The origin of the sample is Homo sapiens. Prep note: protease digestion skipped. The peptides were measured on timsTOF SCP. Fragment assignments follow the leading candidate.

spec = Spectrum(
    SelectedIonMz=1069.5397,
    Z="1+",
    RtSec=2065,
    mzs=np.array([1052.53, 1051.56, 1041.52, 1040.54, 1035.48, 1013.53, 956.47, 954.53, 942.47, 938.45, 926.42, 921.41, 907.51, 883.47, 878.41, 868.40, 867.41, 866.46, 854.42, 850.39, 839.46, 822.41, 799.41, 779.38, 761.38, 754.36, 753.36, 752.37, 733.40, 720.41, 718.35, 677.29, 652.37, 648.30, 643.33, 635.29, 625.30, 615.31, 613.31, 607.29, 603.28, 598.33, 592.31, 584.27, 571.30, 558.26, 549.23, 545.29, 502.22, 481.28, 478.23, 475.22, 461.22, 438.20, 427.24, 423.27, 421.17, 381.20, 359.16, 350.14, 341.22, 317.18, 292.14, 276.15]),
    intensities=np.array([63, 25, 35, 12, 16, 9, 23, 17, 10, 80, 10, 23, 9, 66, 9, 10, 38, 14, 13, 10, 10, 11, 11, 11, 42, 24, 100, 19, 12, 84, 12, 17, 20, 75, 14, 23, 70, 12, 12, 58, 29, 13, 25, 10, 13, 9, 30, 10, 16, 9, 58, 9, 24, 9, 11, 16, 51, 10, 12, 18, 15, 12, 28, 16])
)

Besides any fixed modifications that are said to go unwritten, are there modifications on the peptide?
None.

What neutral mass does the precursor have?
Computed: 1068.532 Da. Method: (m/z − 1.00728) × 1.

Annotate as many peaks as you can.
- y3, 317.18
- b3, 350.14
- y4-H2O, 427.24
- b4, 478.23
- y5, 592.31
- b5-H2O, 607.29
- b5, 625.30
- y6, 720.41
- b6, 753.36
- b6 iso1, 754.36
- b7-NH3, 850.39
- y7-NH3, 866.46
- b7, 867.41
- b7 iso1, 868.40
- y7, 883.47
- b8-NH3, 921.41
- b8, 938.45
- parent-H2O, 1051.56
- parent-NH3, 1052.53

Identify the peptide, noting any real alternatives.
- GEYKFQNAL (confidence 0.99)

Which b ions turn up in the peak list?
b3, b4, b5, b6, b7 and b8.

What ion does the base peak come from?
You are looking at b6 at m/z 753.36, which corresponds to the first 6 residues (GEYKFQ), charge 1+.

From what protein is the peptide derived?
Albumin (ALB, P02768), residues 423 to 431.

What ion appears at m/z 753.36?
m/z: 753.36 | Ion: b6 | Description: the first 6 residues (GEYKFQ), charge 1+